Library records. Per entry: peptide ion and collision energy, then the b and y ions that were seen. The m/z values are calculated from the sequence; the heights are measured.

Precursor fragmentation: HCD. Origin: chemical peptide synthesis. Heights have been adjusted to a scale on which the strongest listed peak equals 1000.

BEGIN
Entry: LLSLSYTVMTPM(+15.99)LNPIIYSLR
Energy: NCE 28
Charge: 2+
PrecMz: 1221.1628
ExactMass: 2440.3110
mz[1332.734]=1000 y(11)
mz[1564.823]=523 y(13)
mz[1433.782]=424 y(12)
mz[538.298]=289 y(4)
mz[861.519]=266 y(7)
mz[975.562]=179 y(8)
mz[1663.891]=136 y(14)
mz[375.235]=131 y(3)
mz[1764.939]=121 y(15)
mz[651.382]=86 y(5)
mz[778.435]=65 b(7)
mz[175.119]=58 y(1)
mz[314.207]=56 b(3)
mz[227.175]=48 b(2)
END

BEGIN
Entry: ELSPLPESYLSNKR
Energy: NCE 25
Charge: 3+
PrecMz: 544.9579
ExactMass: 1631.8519
mz[547.285]=1000 y(9)++
mz[652.354]=587 y(11)++
mz[695.870]=518 y(12)++
mz[603.828]=130 y(10)++
mz[1093.564]=71 y(9)
mz[243.134]=60 b(2)
mz[504.289]=27 y(4)
mz[867.468]=23 y(7)
mz[330.166]=20 b(3)
mz[498.759]=17 y(8)++
mz[617.373]=16 y(5)
mz[434.238]=13 y(7)++
mz[752.412]=12 y(13)++
mz[996.511]=10 y(8)
mz[780.436]=8 y(6)
mz[175.119]=7 y(1)
mz[309.190]=3 y(5)++
mz[417.257]=3 y(3)
mz[1206.648]=3 y(10)
mz[252.648]=2 y(4)++
END

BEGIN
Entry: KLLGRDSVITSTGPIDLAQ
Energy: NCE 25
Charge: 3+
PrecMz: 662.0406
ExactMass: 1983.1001
mz[919.523]=1000 b(18)++
mz[147.076]=930 y(1)
mz[827.462]=830 b(16)++
mz[884.004]=542 b(17)++
mz[218.114]=351 y(2)
mz[769.949]=173 b(15)++
mz[664.880]=134 b(13)++
mz[770.452]=128 b(7)
mz[656.361]=102 y(6)
mz[636.370]=67 b(12)++
mz[491.806]=47 b(9)++
mz[331.198]=39 y(3)
mz[713.407]=31 b(14)++
mz[446.225]=30 y(4)
mz[542.330]=26 b(10)++
mz[585.846]=25 b(11)++
mz[435.264]=14 b(8)++
mz[242.186]=9 b(2)
END

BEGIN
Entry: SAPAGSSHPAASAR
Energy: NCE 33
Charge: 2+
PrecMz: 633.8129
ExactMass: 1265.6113
mz[554.778]=1000 y(12)++
mz[572.315]=272 y(6)
mz[940.460]=104 y(10)
mz[1011.497]=67 y(11)
mz[470.733]=61 y(10)++
mz[709.374]=60 y(7)
mz[1108.549]=57 y(12)
mz[590.297]=51 y(13)++
mz[506.252]=50 y(11)++
mz[796.406]=50 y(8)
mz[883.438]=47 y(9)
mz[695.311]=33 b(8)
mz[256.129]=31 b(3)
mz[159.076]=27 b(2)
mz[442.223]=18 y(9)++
mz[404.225]=18 y(4)
mz[175.119]=18 y(1)
mz[475.262]=17 y(5)
mz[327.166]=16 b(4)
mz[333.188]=14 y(3)
mz[398.707]=10 y(8)++
mz[384.188]=9 b(5)
mz[511.239]=9 b(12)++
mz[355.191]=8 y(7)++
END

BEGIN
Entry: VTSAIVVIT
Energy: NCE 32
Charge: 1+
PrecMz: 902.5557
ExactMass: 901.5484
mz[472.277]=1000 b(5)
mz[571.345]=798 b(6)
mz[359.193]=537 b(4)
mz[670.413]=125 b(7)
mz[201.123]=118 b(2)
mz[233.150]=67 y(2)
mz[288.155]=50 b(3)
mz[332.218]=5 y(3)
END

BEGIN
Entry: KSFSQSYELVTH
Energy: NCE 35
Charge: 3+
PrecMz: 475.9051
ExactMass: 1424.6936
mz[156.077]=1000 y(1)
mz[257.124]=838 y(2)
mz[469.277]=301 y(4)
mz[356.193]=284 y(3)
mz[598.320]=265 y(5)
mz[665.325]=215 b(6)
mz[578.293]=122 b(5)
mz[363.203]=59 b(3)
mz[761.383]=49 y(6)
mz[828.389]=49 b(7)
mz[957.431]=33 b(8)
mz[235.142]=29 y(4)++
mz[129.066]=29 y(2)++
mz[848.415]=23 y(7)
mz[216.134]=21 b(2)
mz[649.307]=19 y(11)++
mz[289.650]=12 b(5)++
mz[381.195]=9 y(6)++
mz[333.166]=9 b(6)++
mz[178.600]=9 y(3)++
END

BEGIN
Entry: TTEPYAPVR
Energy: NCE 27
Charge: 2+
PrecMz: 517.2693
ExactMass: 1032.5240
mz[702.393]=1000 y(6)
mz[351.700]=436 y(6)++
mz[831.436]=251 y(7)
mz[371.240]=201 y(3)
mz[203.103]=132 b(2)
mz[605.341]=102 y(5)
mz[442.277]=98 y(4)
mz[332.145]=37 b(3)
mz[303.174]=25 y(5)++
mz[416.222]=17 y(7)++
mz[932.484]=9 y(8)
mz[663.298]=6 b(6)
mz[274.187]=5 y(2)
mz[466.745]=3 y(8)++
mz[429.198]=2 b(4)
END

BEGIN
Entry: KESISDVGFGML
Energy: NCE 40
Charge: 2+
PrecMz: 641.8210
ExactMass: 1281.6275
mz[132.102]=1000 y(1)
mz[816.410]=678 b(8)
mz[660.320]=456 b(6)
mz[263.142]=453 y(2)
mz[1020.500]=278 b(10)
mz[258.145]=243 b(2)
mz[345.177]=149 b(3)
mz[458.261]=142 b(4)
mz[759.388]=126 b(7)
mz[320.164]=80 y(3)
mz[545.293]=47 b(5)
mz[380.198]=43 b(7)++
mz[408.709]=37 b(8)++
mz[963.478]=37 b(9)
mz[1151.540]=33 b(11)
END

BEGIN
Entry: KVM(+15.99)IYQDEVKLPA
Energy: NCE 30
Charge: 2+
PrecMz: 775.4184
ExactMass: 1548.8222
mz[187.108]=1000 y(2)
mz[682.368]=475 b(11)++
mz[1122.550]=360 b(9)
mz[300.192]=186 y(3)
mz[1023.482]=170 b(8)
mz[228.171]=110 b(2)
mz[894.439]=86 b(7)
mz[1250.645]=78 b(10)
mz[488.290]=71 b(4)
mz[651.353]=62 b(5)
mz[1363.729]=55 b(11)
mz[375.206]=48 b(3)
mz[779.412]=47 b(6)
mz[730.895]=39 b(12)++
mz[428.287]=39 y(4)
mz[512.244]=20 b(8)++
mz[625.826]=19 b(10)++
mz[447.723]=15 b(7)++
mz[1062.547]=10 y(9)
mz[561.779]=7 b(9)++
mz[390.210]=6 b(6)++
mz[899.483]=5 y(8)
mz[1322.666]=5 y(11)
mz[527.355]=5 y(5)
mz[656.398]=4 y(6)
END